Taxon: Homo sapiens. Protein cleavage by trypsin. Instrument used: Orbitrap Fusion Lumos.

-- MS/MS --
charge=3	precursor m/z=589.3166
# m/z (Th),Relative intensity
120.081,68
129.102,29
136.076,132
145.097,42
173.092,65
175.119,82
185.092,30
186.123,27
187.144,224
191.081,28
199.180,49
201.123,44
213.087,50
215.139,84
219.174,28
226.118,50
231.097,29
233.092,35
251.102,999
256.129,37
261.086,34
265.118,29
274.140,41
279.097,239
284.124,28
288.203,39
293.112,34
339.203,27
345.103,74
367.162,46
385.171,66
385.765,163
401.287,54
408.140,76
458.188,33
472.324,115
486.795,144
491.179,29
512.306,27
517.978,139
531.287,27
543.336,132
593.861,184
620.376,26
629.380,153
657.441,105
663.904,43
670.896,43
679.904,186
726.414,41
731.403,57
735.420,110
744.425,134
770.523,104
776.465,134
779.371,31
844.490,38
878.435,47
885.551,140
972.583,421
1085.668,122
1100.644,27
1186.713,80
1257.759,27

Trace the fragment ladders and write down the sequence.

Precursor m/z 589.3166, charge 3+, neutral mass 1764.928 Da.

The y series goes from the C-terminus, and its starting value is water plus a proton (19.018):
y1 175.119: +156.101 = R
y2 288.203: +113.084 = L/I
y3 401.287: +113.084 = L/I
y4 472.324: +71.037 = A
y5 657.441: +185.117 = K(+57.02)
y6 770.523: +113.082 = L/I
y7 885.551: +115.028 = D
y8 972.583: +87.032 = S
y9 1085.668: +113.085 = L/I
y10 1186.713: +101.045 = T
y11 1257.759: +71.046 = A
From the final y ion to the whole peptide (MH+): 508.18 = an unread stretch

b series, N-terminal residue first, counted from a proton (1.007):
b2 279.097: +278.090 = a gap (could be D + Y, or F + M, or M + M(+15.99), in either order)
b3 408.140: +129.043 = E

The complement of y 1257.759 lies 101.04 from b 408.140: T

Putting the steps together: (278.090 Da)ETATLSDLK[Carbamidomethyl]ALLR. This is not a full sequence. I and L are not distinguished.

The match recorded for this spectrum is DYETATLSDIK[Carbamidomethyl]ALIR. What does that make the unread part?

Gap 278.090 -> DY (278.090)
The peptide's calculated mass is 1764.926 Da.

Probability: 0.90
Explained peaks: 136.076 immonium Y; 145.097 TA-CO internal; 173.092 TA internal; 175.119 y1; 187.144 TL-CO internal; 201.123 LS internal; 213.087 ET-H2O internal; 215.139 TL internal; 231.097 ET internal; 251.102 a2; 256.129 TAT-H2O internal; 261.086 b2-H2O; 265.118 YE-CO internal; 274.140 TAT internal; 279.097 b2; 288.203 y2; 293.112 YE internal; 385.765 y6++; 401.287 y3; 408.140 b3; 472.324 y4; 486.795 y8++; 491.179 b4-H2O; 543.336 y9++; 593.861 y10++; 620.376 y11-H2O++; 629.380 y11++; 657.441 y5; 670.896 y12-H2O++; 679.904 y12++; 735.420 y13-H2O++; 744.425 y13++; 770.523 y6; 885.551 y7; 972.583 y8; 1085.668 y9; 1186.713 y10; 1257.759 y11